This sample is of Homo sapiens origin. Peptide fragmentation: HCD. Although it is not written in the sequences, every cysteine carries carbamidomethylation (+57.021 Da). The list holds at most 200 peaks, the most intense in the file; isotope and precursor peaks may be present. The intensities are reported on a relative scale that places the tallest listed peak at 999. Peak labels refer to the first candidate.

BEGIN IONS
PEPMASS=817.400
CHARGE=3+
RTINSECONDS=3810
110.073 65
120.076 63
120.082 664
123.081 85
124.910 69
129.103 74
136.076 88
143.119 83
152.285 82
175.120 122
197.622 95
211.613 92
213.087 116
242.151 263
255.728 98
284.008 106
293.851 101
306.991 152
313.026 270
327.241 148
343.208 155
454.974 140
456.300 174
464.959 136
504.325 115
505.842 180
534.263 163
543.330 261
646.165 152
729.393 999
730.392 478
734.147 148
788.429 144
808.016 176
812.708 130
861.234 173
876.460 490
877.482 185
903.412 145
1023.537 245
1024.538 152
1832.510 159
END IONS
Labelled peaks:
mz,ion
175.120,y1
343.208,y3
456.300,y4
543.330,y5
729.393,y7
876.460,y8
1023.537,y9
788.429,y14(2+)
646.165,b5-NH3
213.087,PD internal
120.082,imm(F)
730.392,y7 isotope
1024.538,y9 isotope
Suggested sequence: [+43.0058]-EDCQSLVKPDIVFFGESLPAR
Chance of being right: 0.90
Mods: carbamylation on the N-terminus
Formula: C108H168N28O35S
Intensity explained: 52%
Bond coverage: 8 of 20
Protein: NAD-dependent protein deacetylase sirtuin-2 (SIRT2, Q8IXJ6)
Taxon: Homo sapiens
Precursor neutral mass: 2449.178 Da